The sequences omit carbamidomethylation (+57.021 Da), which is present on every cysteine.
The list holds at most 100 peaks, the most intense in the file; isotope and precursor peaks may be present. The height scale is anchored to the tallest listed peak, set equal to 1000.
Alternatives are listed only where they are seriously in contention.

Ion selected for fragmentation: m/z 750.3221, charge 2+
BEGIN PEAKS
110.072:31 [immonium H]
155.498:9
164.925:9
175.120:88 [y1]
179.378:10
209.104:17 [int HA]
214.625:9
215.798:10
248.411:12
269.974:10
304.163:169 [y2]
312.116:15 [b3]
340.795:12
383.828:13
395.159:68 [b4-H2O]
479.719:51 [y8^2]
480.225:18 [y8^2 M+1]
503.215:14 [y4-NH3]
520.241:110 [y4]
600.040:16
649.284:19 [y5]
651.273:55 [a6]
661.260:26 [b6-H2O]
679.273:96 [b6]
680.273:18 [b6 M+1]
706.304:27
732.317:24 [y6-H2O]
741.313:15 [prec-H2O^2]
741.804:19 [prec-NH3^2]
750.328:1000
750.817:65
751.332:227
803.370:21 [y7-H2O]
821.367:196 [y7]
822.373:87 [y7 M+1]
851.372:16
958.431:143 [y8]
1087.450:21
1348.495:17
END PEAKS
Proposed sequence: (pyro)-QEATEHATESEER (prob. 0.99)
Modified residues: cyclisation to pyroglutamate on the N-terminus
Monoisotopic mass: 1498.6172 Da
Share of listed intensity explained: 47%
Bond coverage: 7 of 12
Protein: EMILIN-1 (EMILIN1, Q9Y6C2)
Position in protein: 694-706
Residues the ladder does not order: Q1-A3, T4-E5, A7-T8, S10-E11

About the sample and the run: Sample organism: Homo sapiens. Fragmentation technique: HCD.